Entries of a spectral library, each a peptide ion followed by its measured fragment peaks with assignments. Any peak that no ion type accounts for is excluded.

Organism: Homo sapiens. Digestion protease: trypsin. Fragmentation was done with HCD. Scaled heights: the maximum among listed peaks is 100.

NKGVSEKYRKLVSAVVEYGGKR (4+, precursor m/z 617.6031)
136.076 20 Y immonium
175.120 38 y1
186.125 4 int KG
201.125 8 int VE-CO
225.136 7 b2-H2O
226.120 25 b2-NH3
229.119 7 int VE
240.135 4 int EK-H2O
243.148 12 b2
258.147 5 int EK
290.665 13 y5²⁺
300.168 5 b3
346.181 9 y6-H2O²⁺
360.238 11 y3
382.212 4 b4-NH3
399.237 9 b4
400.233 8 y4-NH3
404.720 7 y7²⁺
417.259 60 y4
563.302 5 y5-NH3
580.324 100 y5
691.353 16 y6-H2O
709.365 90 y6
742.428 5 y20³⁺
772.429 4 b14-NH3²⁺
780.950 4 b14²⁺
781.447 7 b14²⁺ isotope
808.436 50 y7
821.976 4 b15-NH3²⁺
830.485 6 b15²⁺
830.989 9 b15²⁺ isotope
907.506 13 y8
978.546 4 y9
1065.579 8 y10
P(correct): 98%

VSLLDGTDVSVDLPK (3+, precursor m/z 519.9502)
129.103 28 y1-H2O
130.087 14 y1-NH3
147.113 29 y1
159.113 27 a2
169.097 9 b2-H2O
173.129 15 int SL-CO
187.108 36 b2
199.181 14 int LL-CO
201.124 21 int SL
226.155 16 y2-H2O
227.176 9 int LL
229.119 9 int LD
244.166 100 y2
282.182 29 b3-H2O
300.193 15 b3
302.135 22 int DVS
357.250 20 y3
385.281 6 a4
413.276 7 b4
429.235 6 int SLLD
472.278 27 y4
528.302 6 b5
571.345 24 y5
658.378 86 y6
757.444 11 y7
783.386 8 b8-H2O
801.400 13 b8
872.477 11 y8
P(correct): 99%

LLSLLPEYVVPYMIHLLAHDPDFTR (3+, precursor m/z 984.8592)
120.081 4 F immonium
136.076 5 Y immonium
173.128 4 int LS-CO
175.119 4 y1
199.108 4 int PE-CO
199.180 17 a2
201.123 14 int LS
227.102 16 int PE
227.175 26 b2
296.196 37 b3-H2O
314.207 55 b3
390.165 23 int PEY
399.296 16 a4
409.280 49 b4-H2O
423.235 12 y3
427.291 51 b4
489.234 30 int PEYV
512.380 16 a5
522.364 9 b5-H2O
540.375 14 b5
588.302 23 int PEYVV
635.314 62 y5
750.340 5 y6
887.394 8 y7
913.456 34 y15²⁺
958.432 10 y8
962.991 13 y16²⁺
1012.528 8 y17²⁺
1071.523 10 y9
1094.056 7 y18²⁺
1094.556 14 y18²⁺ isotope
1158.579 4 y19²⁺
1184.607 5 y10
1198.584 3 y20-NH3²⁺
1207.109 100 y20²⁺
1263.658 8 y21²⁺
1264.150 17 y21²⁺ isotope
1321.667 12 y11
1363.707 4 y23²⁺
1825.907 31 y15
P(correct): 99%

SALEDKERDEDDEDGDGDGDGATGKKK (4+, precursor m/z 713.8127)
129.102 90 y1-H2O
130.086 15 y1-NH3
131.081 96 a2
147.113 33 y1
159.076 66 b2
173.056 32 int DG
186.123 28 int GK
215.139 14 int LE-CO
230.077 19 int GDG
243.133 20 int LE
257.197 17 y2-H2O
272.160 33 b3
272.184 14 y5-H2O²⁺
275.208 35 y2
281.189 19 y5²⁺
287.171 24 int TGK
288.082 18 int DGD
345.104 17 int DGDG
345.218 74 y7²⁺
431.242 70 y9²⁺
460.323 48 y4
488.754 14 y10²⁺
508.259 15 y11-H2O²⁺
517.265 47 y11²⁺
543.358 15 y5-H2O
561.371 82 y5
587.268 14 b10²⁺
603.290 28 y13²⁺
632.407 36 y6
644.782 26 b11²⁺
689.430 100 y7
702.298 31 b12²⁺
709.304 13 precursor-H2O⁴⁺
709.554 13 precursor-NH3⁴⁺
709.809 26 precursor-NH3⁴⁺ isotope
725.318 16 y15²⁺
766.820 26 b13²⁺
804.456 42 y8
818.013 20 y23³⁺
852.846 28 b15²⁺
861.477 64 y9
898.723 25 y25³⁺
910.359 48 b16²⁺
996.378 30 b18²⁺
1033.523 21 y11
P(correct): 99%

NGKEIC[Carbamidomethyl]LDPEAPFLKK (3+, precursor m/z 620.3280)
102.055 8 E immonium
120.081 21 F immonium
129.102 100 y1-H2O
130.086 16 y1-NH3
133.043 31 C(cam) immonium
147.113 20 y1
275.208 19 y2
283.139 15 b3-NH3
298.139 31 int PEA
300.167 7 b3
316.165 13 int APF
358.212 29 int PFL
388.292 11 y3
389.149 24 int C[Carbamidomethyl]LD
411.195 9 b4-H2O
412.181 12 b4-NH3
429.204 25 b4
465.277 22 y8²⁺
486.306 11 int PFLK
525.263 9 b5-NH3
535.359 7 y4
542.295 23 b5
632.413 45 y5
655.346 14 int PEAPFL
685.299 7 b6-NH3
702.322 23 b6
703.447 31 y6
832.490 15 y7
929.544 53 y8
P(correct): 99%